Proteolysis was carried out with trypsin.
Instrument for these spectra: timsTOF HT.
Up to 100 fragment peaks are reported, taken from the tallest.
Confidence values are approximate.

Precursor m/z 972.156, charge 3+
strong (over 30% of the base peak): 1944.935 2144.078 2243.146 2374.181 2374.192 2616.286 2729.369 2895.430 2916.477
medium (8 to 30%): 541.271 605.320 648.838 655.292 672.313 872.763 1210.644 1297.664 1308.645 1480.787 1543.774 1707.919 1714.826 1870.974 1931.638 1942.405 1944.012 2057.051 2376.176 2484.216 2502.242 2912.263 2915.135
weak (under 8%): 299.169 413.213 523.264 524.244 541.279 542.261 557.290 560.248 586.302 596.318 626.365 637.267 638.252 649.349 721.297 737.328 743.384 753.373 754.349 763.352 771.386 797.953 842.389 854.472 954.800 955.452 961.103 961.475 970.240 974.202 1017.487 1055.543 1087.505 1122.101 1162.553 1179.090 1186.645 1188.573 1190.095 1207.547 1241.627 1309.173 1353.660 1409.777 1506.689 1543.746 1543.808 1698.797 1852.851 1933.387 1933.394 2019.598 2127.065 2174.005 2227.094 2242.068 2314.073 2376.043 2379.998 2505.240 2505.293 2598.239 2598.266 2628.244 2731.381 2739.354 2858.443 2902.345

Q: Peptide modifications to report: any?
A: No, none.

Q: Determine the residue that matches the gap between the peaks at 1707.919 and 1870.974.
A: Gap: 163.055 | Match: tyrosine (Y) | Residue mass: 163.063

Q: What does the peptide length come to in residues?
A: It has 27 residues.

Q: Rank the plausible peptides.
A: GQINQMVSDAYNIALSPSNERPPVTGR (99%)

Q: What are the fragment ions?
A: b3 at 299.169 | b4 at 413.213 | b5-H2O at 523.264 | b5-NH3 at 524.244 | b5 at 541.271 | y11-H2O++ at 596.318 | y11++ at 605.320 | y6 at 626.365 | y12++ at 648.838 | b6-NH3 at 655.292 | b6 at 672.313 | a7 at 743.384 | b7-H2O at 753.373 | b7-NH3 at 754.349 | b7 at 771.386 | y16++ at 854.472 | y24+++ at 872.763 | y22-NH3++ at 1179.090 | b11 at 1207.547 | y24++ at 1308.645 | y14 at 1480.787 | y16 at 1707.919 | y17 at 1870.974 | y19 at 2057.051 | y20-NH3 at 2127.065 | y20 at 2144.078 | y21 at 2243.146 | y22 at 2374.181 | y23-H2O at 2484.216 | y23 at 2502.242 | y24-H2O at 2598.266 | y24 at 2616.286 | y25 at 2729.369